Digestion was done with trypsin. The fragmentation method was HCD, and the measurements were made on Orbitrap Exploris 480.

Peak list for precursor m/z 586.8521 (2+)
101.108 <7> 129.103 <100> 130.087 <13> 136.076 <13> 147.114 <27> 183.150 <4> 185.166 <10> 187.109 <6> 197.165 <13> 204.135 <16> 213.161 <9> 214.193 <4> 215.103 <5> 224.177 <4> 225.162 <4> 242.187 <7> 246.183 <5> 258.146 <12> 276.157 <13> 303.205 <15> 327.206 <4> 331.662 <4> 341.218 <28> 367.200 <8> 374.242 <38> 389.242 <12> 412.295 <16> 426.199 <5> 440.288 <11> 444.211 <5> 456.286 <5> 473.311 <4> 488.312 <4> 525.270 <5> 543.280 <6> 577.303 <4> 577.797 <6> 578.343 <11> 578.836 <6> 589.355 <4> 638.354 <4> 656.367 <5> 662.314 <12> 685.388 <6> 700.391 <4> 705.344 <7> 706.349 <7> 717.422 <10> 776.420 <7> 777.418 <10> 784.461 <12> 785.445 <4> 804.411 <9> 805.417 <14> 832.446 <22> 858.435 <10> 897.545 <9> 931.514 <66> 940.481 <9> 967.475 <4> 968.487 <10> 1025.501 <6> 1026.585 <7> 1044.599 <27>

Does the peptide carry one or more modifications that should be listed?
None.

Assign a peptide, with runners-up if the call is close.
* KIVDQTVIEK | 0.99

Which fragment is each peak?
101.11	a1
129.10	y1-H2O
130.09	y1-NH3
147.11	y1
214.19	a2
224.18	b2-H2O
225.16	b2-NH3
242.19	b2
258.15	y2-H2O
276.16	y2
389.24	y3
444.21	int(VDQT)
456.29	b4
488.31	y4
578.34	prec-NH3^2
589.36	y5
685.39	b6
700.39	y6-NH3
717.42	y6
784.46	b7
832.45	y7
897.55	b8
931.51	y8
1026.59	b9
1044.60	y9

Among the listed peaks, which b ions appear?
b2, b4, b6, b7, b8 and b9.